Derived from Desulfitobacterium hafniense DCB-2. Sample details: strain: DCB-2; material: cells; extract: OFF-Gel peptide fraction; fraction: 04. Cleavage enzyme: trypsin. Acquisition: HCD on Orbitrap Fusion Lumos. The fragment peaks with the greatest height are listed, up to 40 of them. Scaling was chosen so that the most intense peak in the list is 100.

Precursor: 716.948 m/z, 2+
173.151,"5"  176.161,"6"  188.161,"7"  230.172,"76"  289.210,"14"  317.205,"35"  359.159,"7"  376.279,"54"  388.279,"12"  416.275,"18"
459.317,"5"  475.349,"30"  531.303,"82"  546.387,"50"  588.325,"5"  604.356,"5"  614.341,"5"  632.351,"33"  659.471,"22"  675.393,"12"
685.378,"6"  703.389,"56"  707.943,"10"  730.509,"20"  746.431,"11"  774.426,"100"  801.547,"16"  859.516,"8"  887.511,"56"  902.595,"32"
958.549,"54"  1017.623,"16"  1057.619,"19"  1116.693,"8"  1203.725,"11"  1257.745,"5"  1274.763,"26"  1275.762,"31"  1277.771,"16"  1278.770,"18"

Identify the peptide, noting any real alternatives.
(+229.16)-SVDTAAIAVK(+229.16)
Probability: 99%
Also possible: none

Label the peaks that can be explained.
cleaved tag = 230.172 | a1 = 289.210 | b1 = 317.205 | DTAA internal = 359.159 | y1 = 376.279 | a2 = 388.279 | b2 = 416.275 | y2 = 475.349 | b3 = 531.303 | y3 = 546.387 | a4 = 604.356 | b4-18 = 614.341 | b4 = 632.351 | y4 = 659.471 | a5 = 675.393 | b5-18 = 685.378 | b5 = 703.389 | p-18^2+ = 707.943 | y5 = 730.509 | a6 = 746.431 | b6 = 774.426 | y6 = 801.547 | a7 = 859.516 | b7 = 887.511 | y7 = 902.595 | b8 = 958.549 | y8 = 1017.623 | b9 = 1057.619 | y9 = 1116.693

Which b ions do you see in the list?
b1, b2, b3, b4, b5, b6, b7, b8 and b9.

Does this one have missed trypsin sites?
There are none.

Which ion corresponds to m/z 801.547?
The ion y6 gives the peak at m/z 801.547; it corresponds to the last 6 residues (AAIAVK), charge 1+.

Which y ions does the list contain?
y1, y2, y3, y4, y5, y6, y7, y8 and y9.